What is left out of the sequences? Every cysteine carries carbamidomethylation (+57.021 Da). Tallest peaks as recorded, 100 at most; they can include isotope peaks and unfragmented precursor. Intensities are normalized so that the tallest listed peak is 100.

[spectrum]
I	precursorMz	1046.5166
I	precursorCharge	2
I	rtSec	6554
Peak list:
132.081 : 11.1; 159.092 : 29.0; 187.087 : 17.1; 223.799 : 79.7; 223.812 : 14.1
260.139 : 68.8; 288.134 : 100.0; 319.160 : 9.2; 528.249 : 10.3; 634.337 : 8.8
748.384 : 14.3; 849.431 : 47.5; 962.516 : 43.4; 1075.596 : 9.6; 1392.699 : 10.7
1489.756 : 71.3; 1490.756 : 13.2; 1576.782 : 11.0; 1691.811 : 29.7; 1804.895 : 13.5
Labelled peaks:
| m/z | ion |
|---|---|
| 319.16 | y3 |
| 634.34 | y6 |
| 748.38 | y7 |
| 849.43 | y8 |
| 962.52 | y9 |
| 1075.60 | y10 |
| 1392.70 | y13 |
| 1489.76 | y14 |
| 1576.78 | y15 |
| 1691.81 | y16 |
| 1804.90 | y17 |
| 288.13 | b2 |
| 260.14 | a2 |
| 528.25 | int. PGEMI |
| 159.09 | immonium W |
| 1490.76 | y14 isotope |
Proposed peptide: TWIDSPGEMILTNLTTGDK - 99%
Modified residues: none | Error: -0.4 ppm | Intensity explained: 80% | Bond coverage: 11 of 18 | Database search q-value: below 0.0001 | Protein's organism: Cajanus cajan | Observed mass: 2091.019 Da | Order taken from the database: T1-W2, G7-M9, L14-T16, G17-K19

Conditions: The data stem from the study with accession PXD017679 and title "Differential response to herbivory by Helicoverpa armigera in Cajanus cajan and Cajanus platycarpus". Biological source: Cajanus cajan. Recorded for this sample: material: leaf. Proteins were digested with trypsin. Spectra were acquired on Q Exactive HF.